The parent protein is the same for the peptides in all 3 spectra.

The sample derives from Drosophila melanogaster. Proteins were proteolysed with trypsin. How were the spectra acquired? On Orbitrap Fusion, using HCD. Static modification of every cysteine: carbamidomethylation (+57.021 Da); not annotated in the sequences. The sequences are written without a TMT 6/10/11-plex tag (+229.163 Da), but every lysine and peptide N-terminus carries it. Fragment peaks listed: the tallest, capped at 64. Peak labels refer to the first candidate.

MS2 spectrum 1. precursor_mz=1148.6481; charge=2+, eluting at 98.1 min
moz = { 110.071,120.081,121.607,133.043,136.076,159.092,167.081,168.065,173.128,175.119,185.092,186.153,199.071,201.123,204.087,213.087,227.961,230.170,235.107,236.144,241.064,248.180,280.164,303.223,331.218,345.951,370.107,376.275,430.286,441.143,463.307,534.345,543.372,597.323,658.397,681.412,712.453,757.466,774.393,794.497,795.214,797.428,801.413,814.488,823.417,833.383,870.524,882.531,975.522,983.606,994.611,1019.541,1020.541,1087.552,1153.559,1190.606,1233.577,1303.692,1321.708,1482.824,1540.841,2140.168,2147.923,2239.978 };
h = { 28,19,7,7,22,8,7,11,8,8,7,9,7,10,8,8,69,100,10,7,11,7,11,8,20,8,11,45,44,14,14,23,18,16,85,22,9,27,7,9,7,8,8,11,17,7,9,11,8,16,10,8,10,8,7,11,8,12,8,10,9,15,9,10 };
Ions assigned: 376.275 y1 +K, 463.307 y2 +S, 534.345 y3 +A, 681.412 y4 +F, 794.497 y5 +I, 994.611 y7 +LS, 1482.824 y12, 331.218 b1 +T, 430.286 b2 +V, 543.372 b3 +L, 658.397 b4 +D, 757.466 b5 +V, 814.488 b6 +G, 303.223 a1, 120.081 imm(F), 133.043 imm(C(cam)), 230.170 tag ion
Candidate: TVLDVGCGTGILSIFASK
Match confidence: 99%
Other candidates: none in contention

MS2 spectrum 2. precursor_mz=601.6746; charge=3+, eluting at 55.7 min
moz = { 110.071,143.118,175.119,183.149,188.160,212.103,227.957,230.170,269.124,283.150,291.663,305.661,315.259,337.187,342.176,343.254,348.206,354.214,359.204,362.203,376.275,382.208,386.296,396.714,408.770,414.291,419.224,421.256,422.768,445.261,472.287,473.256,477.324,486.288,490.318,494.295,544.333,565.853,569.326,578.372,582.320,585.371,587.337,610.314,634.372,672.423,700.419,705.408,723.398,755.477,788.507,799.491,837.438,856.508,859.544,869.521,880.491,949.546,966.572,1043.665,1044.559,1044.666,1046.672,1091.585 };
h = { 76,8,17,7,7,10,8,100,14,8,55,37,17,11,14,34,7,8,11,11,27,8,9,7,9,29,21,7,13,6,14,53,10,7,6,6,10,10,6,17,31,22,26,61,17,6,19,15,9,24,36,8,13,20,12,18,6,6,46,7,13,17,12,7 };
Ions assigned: 175.119 y1 +R, 359.204 y3 +PS, 472.287 y4 +L, 585.371 y5 +I, 755.477 y7 +GI, 869.521 y8 +N, 966.572 y9 +P, 473.256 b2 +EN, 610.314 b3 +H, 305.661 b3++, 723.398 b4 +L, 362.203 b4++, 837.438 b5 +N, 419.224 b5++, 342.176 y3-NH3, 949.546 y9-NH3, 445.261 a2, 582.320 a3, 212.103 internal NP, 269.124 internal PNG, 382.208 internal PNGI, 110.071 imm(H), 230.170 tag ion
Candidate: ENHLNPNGIILPSR
Match confidence: 99%
Other candidates: none in contention

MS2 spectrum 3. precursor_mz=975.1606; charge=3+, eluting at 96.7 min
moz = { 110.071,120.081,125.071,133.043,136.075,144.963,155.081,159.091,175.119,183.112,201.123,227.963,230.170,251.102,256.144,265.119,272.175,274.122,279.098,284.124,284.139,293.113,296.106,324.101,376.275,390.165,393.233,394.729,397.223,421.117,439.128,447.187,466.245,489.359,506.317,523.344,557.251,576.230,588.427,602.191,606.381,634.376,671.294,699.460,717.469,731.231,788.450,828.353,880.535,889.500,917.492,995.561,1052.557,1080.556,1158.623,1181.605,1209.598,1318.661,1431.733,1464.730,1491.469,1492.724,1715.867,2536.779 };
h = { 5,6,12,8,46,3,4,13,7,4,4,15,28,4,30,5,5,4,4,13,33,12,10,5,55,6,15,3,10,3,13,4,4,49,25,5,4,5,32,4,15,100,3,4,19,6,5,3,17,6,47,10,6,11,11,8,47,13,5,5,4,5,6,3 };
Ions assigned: 376.275 y1 +K, 489.359 y2 +L, 588.427 y3 +V, 717.469 y4 +E, 880.535 y5 +Y, 995.561 y6 +D, 1158.623 y7 +Y, 1318.661 y8 +C, 1431.733 y9 +L, 393.233 b1 +Y, 506.317 b2 +L, 634.376 b3 +Q, 788.450 b5 +PG, 917.492 b6 +E, 1080.556 b7 +Y, 1209.598 b8 +E, 1492.724 b10 +PW, 699.460 y4-H2O, 606.381 a3, 889.500 a6, 1052.557 a7, 1181.605 a8, 1464.730 a10, 155.081 internal PG, 251.102 internal YD-CO, 256.144 internal PW-CO, 265.119 internal EY-CO, 274.122 internal LC, 279.098 internal YD, 284.124 internal PGE, 284.139 internal PW, 293.113 internal EY, 296.106 internal CY-CO, 324.101 internal CY, 390.165 internal YEP, 397.223 internal PWL, 439.128 internal CYD, 447.187 internal PGEY, 557.251 internal PWLC, 576.230 internal PGEYE, 602.191 internal CYDY, 133.043 imm(C(cam)), 136.075 imm(Y), 159.091 imm(W), 230.170 tag ion
Candidate: YLQPGEYEPWLCYDYEVLK
Match confidence: 99%
Other candidates: none in contention

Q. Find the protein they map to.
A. type I protein arginine methyltransferase (Art3, Q9VFB3).

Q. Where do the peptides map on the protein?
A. YLQPGEYEPWLCYDYEVLK (121-139), TVLDVGCGTGILSIFASK (246-263), ENHLNPNGIILPSR (336-349).

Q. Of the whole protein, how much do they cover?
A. 51 of 516 residues covered (10%).